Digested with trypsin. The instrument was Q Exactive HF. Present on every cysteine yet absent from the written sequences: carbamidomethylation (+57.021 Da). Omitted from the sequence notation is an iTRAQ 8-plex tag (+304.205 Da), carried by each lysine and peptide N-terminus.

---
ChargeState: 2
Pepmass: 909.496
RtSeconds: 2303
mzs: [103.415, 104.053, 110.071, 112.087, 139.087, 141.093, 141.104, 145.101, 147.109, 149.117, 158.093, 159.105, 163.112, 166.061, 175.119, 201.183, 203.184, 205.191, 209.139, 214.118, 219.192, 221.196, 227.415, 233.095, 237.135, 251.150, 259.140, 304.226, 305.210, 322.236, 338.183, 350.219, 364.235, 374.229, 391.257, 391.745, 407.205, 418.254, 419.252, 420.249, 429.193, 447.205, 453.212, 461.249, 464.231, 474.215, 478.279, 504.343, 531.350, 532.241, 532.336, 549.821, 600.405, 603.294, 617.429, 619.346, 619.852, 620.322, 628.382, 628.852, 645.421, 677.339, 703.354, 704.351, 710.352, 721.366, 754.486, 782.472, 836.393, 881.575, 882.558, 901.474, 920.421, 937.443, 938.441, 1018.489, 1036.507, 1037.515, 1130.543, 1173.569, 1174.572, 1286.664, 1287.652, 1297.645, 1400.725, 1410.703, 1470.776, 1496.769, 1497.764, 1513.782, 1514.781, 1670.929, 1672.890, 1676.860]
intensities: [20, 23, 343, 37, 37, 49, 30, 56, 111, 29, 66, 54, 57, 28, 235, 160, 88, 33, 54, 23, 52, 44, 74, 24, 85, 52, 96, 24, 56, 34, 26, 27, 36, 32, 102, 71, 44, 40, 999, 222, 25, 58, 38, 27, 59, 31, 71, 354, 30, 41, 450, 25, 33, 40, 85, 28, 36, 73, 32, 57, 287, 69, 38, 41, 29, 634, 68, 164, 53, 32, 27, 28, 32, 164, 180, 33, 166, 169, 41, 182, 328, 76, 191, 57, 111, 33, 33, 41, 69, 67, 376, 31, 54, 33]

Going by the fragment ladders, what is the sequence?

Neutral precursor mass: 1816.977 Da, from m/z 909.496 at charge 2+.

y ions in order from the C-terminus, measured from water plus a proton (19.018):
y1 175.119: +156.101 = R
y3 407.205: +232.086 = a gap that fits M + T (order open)
y4 464.231: +57.026 = G
y? 620.322: +156.091 = a gap that fits R, or G + V (order open)
y? 721.366: +101.044 = T
y? 836.393: +115.027 = D
y? 937.443: +101.050 = T
y? 1036.507: +99.064 = V
y? 1173.569: +137.062 = H
y? 1286.664: +113.095 = L/I
Gap between the last y ion and the whole peptide (MH+): 531.32 = a gap that fits L/I + N, or Q + V, after taking off the terminal +304.21 (order open)

b series read N-terminus first; origin at a proton (1.007):
b1 419.252: +418.245 = N with the terminal +304.21
b2 532.336: +113.084 = L/I
b3 645.421: +113.085 = L/I
b4 782.472: +137.051 = H

Result: NLLHVTDT(156.091 Da)G(232.086 Da)R, incomplete where a mass is shown. Read L as L or I.

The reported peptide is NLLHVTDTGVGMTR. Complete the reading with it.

GV accounts for the 156.091 gap (calc. 156.090).
MT accounts for the 232.086 gap (calc. 232.088).
The whole peptide comes to 1816.977 Da, against 1816.977 measured.

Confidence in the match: 99%
Annotated peaks:
* 419.252 = b(1)
* 721.366 = y(7)
* 532.336 = b(2)
* 504.343 = a(2)
* 110.071 = immonium H
* 645.421 = b(3)
* 175.119 = y(1)
* 1173.569 = y(11)
* 938.441 = y(9) iso1
* 1037.515 = y(10) iso1
* 1036.507 = y(10)
* 782.472 = b(4)
* 937.443 = y(9)
* 391.257 = a(1)
* 259.140 = y(2)-NH3
* 237.135 = internal HV
* 617.429 = a(3)
* 1286.664 = y(12)
* 620.322 = y(6)
* 754.486 = a(4)
* 158.093 = y(1)-NH3
* 464.231 = y(4)
* 447.205 = y(4)-NH3
* 305.210 = tag ion
* 209.139 = internal HV-CO
* 836.393 = y(8)
* 251.150 = internal LH
* 407.205 = y(3)
* 704.351 = y(7)-NH3
* 603.294 = y(6)-NH3
* 703.354 = y(7)-H2O
* 112.087 = immonium R-NH3
* 619.852 = b(9)-H2O++ iso1
* 364.235 = internal LLH
* 1018.489 = y(10)-H2O
* 920.421 = y(9)-NH3
* 619.346 = b(9)-H2O++
* 350.219 = internal LHV
* 338.183 = internal HVT
* 233.095 = internal MT
* 214.118 = internal GVG
* 104.053 = immonium M